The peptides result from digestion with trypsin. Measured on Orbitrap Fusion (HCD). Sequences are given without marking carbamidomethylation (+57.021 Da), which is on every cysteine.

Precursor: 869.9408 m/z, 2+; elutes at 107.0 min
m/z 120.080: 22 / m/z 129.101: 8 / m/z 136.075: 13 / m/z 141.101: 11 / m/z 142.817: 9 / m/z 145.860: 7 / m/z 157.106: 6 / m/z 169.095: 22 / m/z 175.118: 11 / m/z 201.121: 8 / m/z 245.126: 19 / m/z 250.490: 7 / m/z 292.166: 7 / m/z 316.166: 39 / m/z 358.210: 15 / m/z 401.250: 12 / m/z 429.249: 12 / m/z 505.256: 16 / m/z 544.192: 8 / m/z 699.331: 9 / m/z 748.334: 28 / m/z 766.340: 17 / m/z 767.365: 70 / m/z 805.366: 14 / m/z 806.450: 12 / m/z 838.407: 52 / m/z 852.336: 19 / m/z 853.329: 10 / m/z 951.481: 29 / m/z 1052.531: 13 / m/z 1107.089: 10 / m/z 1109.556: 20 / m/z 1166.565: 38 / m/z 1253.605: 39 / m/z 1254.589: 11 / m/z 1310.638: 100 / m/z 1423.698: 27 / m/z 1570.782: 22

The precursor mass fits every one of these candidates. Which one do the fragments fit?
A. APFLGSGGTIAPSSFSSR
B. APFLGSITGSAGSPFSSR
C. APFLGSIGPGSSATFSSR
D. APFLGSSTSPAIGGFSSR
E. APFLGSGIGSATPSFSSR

A - APFLGSGGTIAPSSFSSR.

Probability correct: 99%
Peak annotations: 175.118: y1, 767.365: y7, 838.407: y8, 951.481: y9, 1052.531: y10, 1109.556: y11, 1166.565: y12, 1253.605: y13, 1310.638: y14, 1423.698: y15, 1570.782: y16, 169.095: b2, 316.166: b3, 429.249: b4, 157.106: y1-H2O, 245.126: y2-NH3, 141.101: a2, 358.210: internal-PFL, 120.080: F immonium